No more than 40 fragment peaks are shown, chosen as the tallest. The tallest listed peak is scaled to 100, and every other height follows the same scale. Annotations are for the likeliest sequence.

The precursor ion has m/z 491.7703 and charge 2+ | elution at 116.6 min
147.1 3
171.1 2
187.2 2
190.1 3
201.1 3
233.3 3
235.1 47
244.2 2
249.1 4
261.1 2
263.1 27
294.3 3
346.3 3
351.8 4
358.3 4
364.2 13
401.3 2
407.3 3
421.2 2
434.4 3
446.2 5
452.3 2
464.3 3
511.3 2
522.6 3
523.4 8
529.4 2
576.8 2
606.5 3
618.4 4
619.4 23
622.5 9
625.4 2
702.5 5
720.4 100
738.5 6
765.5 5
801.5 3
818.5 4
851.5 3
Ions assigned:
  147.1 y_1
  294.3 y_2
  407.3 y_3
  619.4 y_5
  720.4 y_6
  263.1 b_2
  364.2 b_3
  702.5 y_6-H2O
  801.5 y_7-H2O
  346.3 b_3-H2O
  818.5 b_7-H2O
  235.1 a_2
Interpretation: YVTPDLFK [near certain]
PTMs: none; Elemental formula: C48H71N9O13; Theoretical neutral mass: 981.5171 Da; Explained intensity: 71%; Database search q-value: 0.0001; Residues the ladder does not order: Y1-V2, P4-D5

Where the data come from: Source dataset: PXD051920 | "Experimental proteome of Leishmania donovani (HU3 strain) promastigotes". Sample species: Leishmania donovani. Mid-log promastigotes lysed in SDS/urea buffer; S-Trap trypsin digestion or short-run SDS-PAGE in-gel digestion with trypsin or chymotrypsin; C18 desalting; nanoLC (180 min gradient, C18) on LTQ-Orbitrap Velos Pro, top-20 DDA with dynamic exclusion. The sample: strain: HU3; material: promastigote cells; time: mid-logarithmic growth phase; medium: RPMI with 10% fetal bovine serum and hemin. The protein sample was treated with trypsin for digestion. Measurements were performed with LTQ Orbitrap Velos as the instrument. Fragments were measured at unit resolution, so match them within 0.5 m/z.